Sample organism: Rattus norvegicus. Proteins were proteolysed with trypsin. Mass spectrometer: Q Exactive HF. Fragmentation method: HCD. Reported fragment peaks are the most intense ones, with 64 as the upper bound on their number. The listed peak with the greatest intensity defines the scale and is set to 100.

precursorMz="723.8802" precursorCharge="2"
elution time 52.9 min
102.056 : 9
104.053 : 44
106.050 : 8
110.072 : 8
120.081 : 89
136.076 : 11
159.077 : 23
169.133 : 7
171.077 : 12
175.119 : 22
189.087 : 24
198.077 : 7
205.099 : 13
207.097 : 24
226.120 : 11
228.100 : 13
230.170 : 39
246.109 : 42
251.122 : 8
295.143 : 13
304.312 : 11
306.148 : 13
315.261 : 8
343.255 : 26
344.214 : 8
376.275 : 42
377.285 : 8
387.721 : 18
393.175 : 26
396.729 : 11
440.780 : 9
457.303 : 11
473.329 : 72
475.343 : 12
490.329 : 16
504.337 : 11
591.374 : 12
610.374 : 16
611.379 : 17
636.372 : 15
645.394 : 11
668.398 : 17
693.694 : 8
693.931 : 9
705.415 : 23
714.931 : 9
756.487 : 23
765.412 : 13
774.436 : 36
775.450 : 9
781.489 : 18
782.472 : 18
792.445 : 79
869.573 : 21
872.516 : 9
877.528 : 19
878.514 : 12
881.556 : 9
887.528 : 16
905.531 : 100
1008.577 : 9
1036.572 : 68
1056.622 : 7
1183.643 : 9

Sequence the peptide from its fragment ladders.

Neutral mass 1445.746 Da (precursor m/z 723.8802, 2+).

Take a proton (1.007) as the start and read the b series from the N-terminus:
b1 343.255: +342.248 = L/I with the terminal +229.16
b2 490.329: +147.074 = F
b3 591.374: +101.045 = T
b4 705.415: +114.041 = N
b5 792.445: +87.030 = S
b6 905.531: +113.086 = L/I
b7 1036.572: +131.041 = M
b8 1183.643: +147.071 = F
(MH+ - H2O) less the final b ion: 245.10 = maybe M + N; order not shown

Sequence with mass gaps: [TMT6plex]-LFTNSLMF(245.10 Da). Mass does not tell L from I, so L stands for either.

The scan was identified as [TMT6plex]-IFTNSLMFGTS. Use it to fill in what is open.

The gap of 245.10 is GTS, calculated 245.101.
Calculated mass 1445.743 Da; observed 1445.746 Da.

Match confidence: 99%
Peak annotations:
imm(M)	104.053
y1	106.050
imm(F)	120.081
int GT	159.077
y2-H2O	189.087
int FG	205.099
y2	207.097
tag ion	230.170
y3-H2O	246.109
int FGT	306.148
a1	315.261
b1	343.255
y4-H2O	393.175
b2	490.329
b3	591.374
b4	705.415
b5-H2O	774.436
b5	792.445
b6-H2O	887.528
b6	905.531
a7	1008.577
b7	1036.572
b8	1183.643